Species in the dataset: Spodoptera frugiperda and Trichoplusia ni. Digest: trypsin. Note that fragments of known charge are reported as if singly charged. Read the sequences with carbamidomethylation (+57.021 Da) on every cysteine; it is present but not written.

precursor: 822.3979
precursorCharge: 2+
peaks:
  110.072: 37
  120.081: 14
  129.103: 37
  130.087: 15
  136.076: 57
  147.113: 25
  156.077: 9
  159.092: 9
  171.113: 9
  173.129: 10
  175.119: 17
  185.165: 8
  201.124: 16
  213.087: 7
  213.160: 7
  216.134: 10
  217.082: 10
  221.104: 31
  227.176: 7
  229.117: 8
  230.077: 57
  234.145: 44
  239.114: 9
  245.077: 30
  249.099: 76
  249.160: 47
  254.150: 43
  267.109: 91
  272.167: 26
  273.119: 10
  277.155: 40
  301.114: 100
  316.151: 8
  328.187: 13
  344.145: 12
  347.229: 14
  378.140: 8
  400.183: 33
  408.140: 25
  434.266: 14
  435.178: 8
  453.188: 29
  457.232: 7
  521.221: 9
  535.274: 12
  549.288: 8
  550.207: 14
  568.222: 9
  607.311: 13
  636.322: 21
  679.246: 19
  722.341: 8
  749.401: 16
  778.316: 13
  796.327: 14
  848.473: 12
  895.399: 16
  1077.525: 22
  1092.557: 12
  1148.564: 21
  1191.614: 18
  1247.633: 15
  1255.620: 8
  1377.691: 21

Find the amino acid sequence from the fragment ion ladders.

The precursor at m/z 822.3979 with charge 2+ has a neutral mass of 1642.781 Da.

With water plus a proton (19.018) as the starting point, the y ladder from the C-terminus reads:
y1 147.113: +128.095 = K
y2 234.145: +87.032 = S
y3 347.229: +113.084 = L/I
y4 434.266: +87.037 = S
y5 549.288: +115.022 = D
y6 636.322: +87.034 = S
y7 749.401: +113.079 = L/I
y8 848.473: +99.072 = V
y(n) 1191.614: +343.141 = a gap of unknown composition
y(n) 1377.691: +186.077 = W
How far from the last y ion to MH+? 266.10 = maybe E + H; order not shown

From a start of one proton (1.007), the b ions read from the N-terminal end:
b2 267.109: +266.102 = maybe E + H; order not shown
b3 453.188: +186.079 = W
b4 568.222: +115.034 = D
b6 796.327: +228.105 = maybe D + L/I, or E + V, or M + P, or N + N; order not shown
b7 895.399: +99.072 = V

Putting the steps together: (266.102 Da)WD(228.105 Da)VLSDSLSK. This is not a full sequence. L is written for L/I.

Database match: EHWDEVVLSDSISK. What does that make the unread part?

EH accounts for the 266.102 gap (calc. 266.102).
EV accounts for the 228.105 gap (calc. 228.111).
Calculated mass 1642.784 Da; observed 1642.781 Da.

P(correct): 99%
Marked peaks:
110.072: imm(H)
129.103: y1-H2O
130.087: y1-NH3
147.113: y1
159.092: imm(W)
173.129: int. LS-CO
185.165: int. VL-CO
201.124: int. LS
213.160: int. VL
216.134: y2-H2O
217.082: int. DE-CO
229.117: int. EV
234.145: y2
239.114: a2
245.077: int. DE
249.099: b2-H2O
267.109: b2
316.151: int. LSD
328.187: int. EVV
344.145: int. DEV
347.229: y3
434.266: y4
435.178: b3-H2O
453.188: b3
549.288: y5
550.207: b4-H2O
568.222: b4
636.322: y6
679.246: b5-H2O
749.401: y7
778.316: b6-H2O
796.327: b6
848.473: y8
895.399: b7
1191.614: y11
1377.691: y12